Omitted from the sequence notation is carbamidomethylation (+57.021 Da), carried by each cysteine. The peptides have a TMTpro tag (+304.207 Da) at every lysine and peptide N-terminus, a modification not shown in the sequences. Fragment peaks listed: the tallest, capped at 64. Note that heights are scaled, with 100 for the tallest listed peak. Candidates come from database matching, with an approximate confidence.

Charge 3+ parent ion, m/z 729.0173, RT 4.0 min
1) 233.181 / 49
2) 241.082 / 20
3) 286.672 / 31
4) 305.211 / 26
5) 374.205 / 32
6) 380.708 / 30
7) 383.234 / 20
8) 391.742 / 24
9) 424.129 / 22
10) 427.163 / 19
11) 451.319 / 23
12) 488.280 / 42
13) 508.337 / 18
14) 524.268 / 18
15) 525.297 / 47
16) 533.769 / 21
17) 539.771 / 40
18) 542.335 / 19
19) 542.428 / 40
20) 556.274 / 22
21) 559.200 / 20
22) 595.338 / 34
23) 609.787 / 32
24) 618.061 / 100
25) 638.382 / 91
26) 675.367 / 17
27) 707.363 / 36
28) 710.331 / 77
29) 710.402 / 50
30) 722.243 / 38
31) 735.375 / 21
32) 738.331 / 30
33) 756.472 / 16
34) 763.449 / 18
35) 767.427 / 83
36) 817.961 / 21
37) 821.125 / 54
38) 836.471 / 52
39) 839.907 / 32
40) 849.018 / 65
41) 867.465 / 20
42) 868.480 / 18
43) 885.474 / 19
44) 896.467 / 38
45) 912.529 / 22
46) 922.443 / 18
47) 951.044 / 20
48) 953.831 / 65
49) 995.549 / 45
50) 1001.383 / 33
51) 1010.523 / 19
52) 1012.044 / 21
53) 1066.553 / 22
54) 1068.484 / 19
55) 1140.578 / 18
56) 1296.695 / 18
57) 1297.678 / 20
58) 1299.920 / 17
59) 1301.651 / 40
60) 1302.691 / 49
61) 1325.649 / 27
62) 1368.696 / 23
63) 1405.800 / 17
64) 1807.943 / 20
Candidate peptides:
1. YGLEECTCASSDGK [99%]
Mods: only the fixed ones
Formula: C78[13C]14H147N19[15N]4O33S2
Intensity explained: 19%
Bonds covered: 8 of 13
Protein match: Disintegrin and metalloproteinase domain-containing protein 10 (ADAM10, O14672)
Location: 575-588
Neutral mass: 2184.030 Da
Peak labels:
451.32  y1
508.34  y2
525.30  b2
556.27  y8-H2O²⁺
638.38  b3
710.40  y4
767.43  b4
868.48  y6
896.47  b5

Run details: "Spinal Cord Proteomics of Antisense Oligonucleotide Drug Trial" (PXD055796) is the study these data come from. Material from Homo sapiens was analysed. Sample conditions: run type: fraction series; material: spinal cord tissue; extract: high-pH reversed-phase peptide fraction; fraction: 58. Cleavage enzyme: trypsin. The fragmentation method was HCD, and the measurements were made on Orbitrap Astral.